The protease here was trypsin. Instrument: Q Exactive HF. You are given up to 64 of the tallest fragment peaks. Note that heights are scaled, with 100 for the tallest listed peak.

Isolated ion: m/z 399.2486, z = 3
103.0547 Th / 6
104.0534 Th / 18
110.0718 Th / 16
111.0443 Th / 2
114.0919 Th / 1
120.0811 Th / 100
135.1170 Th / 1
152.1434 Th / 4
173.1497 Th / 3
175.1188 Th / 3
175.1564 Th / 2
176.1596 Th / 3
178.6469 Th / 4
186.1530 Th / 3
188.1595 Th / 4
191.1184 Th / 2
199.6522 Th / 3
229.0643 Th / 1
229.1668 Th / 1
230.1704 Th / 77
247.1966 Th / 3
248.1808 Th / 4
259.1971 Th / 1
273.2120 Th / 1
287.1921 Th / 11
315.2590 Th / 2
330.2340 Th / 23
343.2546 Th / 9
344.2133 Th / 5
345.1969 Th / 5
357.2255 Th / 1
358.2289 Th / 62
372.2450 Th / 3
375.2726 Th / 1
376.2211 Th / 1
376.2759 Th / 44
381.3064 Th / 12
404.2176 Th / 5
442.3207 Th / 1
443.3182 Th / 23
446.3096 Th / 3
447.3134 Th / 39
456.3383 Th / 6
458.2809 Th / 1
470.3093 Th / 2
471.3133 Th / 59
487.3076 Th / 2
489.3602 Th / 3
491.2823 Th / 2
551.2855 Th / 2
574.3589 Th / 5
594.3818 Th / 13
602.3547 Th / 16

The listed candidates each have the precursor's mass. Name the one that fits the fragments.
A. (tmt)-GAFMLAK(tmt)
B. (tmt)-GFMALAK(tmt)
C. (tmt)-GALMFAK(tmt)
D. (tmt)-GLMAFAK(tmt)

C
b and y ions matched to peaks: 4 for A, 3 for B, 7 for C and 5 for D.

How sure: 99%
Peaks accounted for:
Imm-M: 104.0534
Imm-F: 120.0811
intact tag: 230.1704
a1: 259.1971
b1: 287.1921
a2: 330.2340
b2: 358.2289
y1: 376.2759
a3: 443.3182
y2: 447.3134
b3: 471.3133
a4: 574.3589
y3: 594.3818
b4: 602.3547